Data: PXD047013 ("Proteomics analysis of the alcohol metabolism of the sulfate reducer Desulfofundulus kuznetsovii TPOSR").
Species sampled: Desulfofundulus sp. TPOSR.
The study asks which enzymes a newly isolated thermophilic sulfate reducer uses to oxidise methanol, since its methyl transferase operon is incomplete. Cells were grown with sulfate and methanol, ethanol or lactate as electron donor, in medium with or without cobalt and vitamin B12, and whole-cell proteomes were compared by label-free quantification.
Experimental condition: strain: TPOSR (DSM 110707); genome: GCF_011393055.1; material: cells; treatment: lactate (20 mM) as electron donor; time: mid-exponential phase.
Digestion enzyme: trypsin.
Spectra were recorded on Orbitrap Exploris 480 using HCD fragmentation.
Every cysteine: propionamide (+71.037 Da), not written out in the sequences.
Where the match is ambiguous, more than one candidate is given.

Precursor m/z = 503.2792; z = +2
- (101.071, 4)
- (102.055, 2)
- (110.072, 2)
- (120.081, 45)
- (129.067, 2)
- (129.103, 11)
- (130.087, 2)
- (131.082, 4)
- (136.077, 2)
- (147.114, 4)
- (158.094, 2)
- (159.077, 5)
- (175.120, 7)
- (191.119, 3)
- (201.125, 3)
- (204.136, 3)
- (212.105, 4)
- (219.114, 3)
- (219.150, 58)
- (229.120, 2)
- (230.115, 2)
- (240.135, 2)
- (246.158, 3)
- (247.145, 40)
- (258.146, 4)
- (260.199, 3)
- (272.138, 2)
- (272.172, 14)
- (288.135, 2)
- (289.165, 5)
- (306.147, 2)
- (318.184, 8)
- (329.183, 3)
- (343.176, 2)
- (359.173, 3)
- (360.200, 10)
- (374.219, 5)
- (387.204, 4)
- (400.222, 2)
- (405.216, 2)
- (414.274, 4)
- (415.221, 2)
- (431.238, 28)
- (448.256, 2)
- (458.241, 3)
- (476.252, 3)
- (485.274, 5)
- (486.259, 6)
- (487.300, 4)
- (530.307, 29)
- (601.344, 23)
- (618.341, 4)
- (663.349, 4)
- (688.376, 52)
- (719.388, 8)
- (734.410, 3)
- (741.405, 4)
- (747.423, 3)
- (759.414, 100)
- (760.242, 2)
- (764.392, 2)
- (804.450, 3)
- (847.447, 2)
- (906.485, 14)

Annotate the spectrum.
759.414 [y9], 219.150 [a2], 688.376 [y8], 120.081 [immonium F], 247.145 [b2], 530.307 [y6], 431.238 [y5], 601.344 [y7], 906.485 [y10], 360.200 [y4], 318.184 [b3], 175.120 [y1], 289.165 [y3], 159.077 [int. AS], 101.071 [int. AG-CO], 131.082 [int. AS-CO], 741.405 [y9-H2O], 212.105 [int. ASA-H2O], 258.146 [int. SAV], 387.204 [b4-H2O], 458.241 [b5-H2O], 476.252 [b5], 191.119 [int. FA-CO], 219.114 [int. FA], 329.183 [int. ASAV], 448.256 [a5], 240.135 [int. SAV-H2O], 158.094 [y1-NH3], 288.135 [int. FAS-H2O], 272.138 [y3-NH3], 343.176 [y4-NH3], 129.067 [int. AG], 306.147 [int. FAS], 230.115 [int. ASA], 405.216 [b4]

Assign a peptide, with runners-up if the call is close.
VFASAVAAGGR
Estimated probability: 0.99

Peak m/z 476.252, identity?
That peak, m/z 476.252, is b5: the first 5 residues (VFASA), charge 1+.

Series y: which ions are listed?
y1, y3, y4, y5, y6, y7, y8, y9 and y10.

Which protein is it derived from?
Aspartate--tRNA(Asp/Asn) ligase (aspS, A0A1M6IE55, Desulfofundulus thermosubterraneus), residues 318 to 328.

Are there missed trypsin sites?
Missed cleavages: none.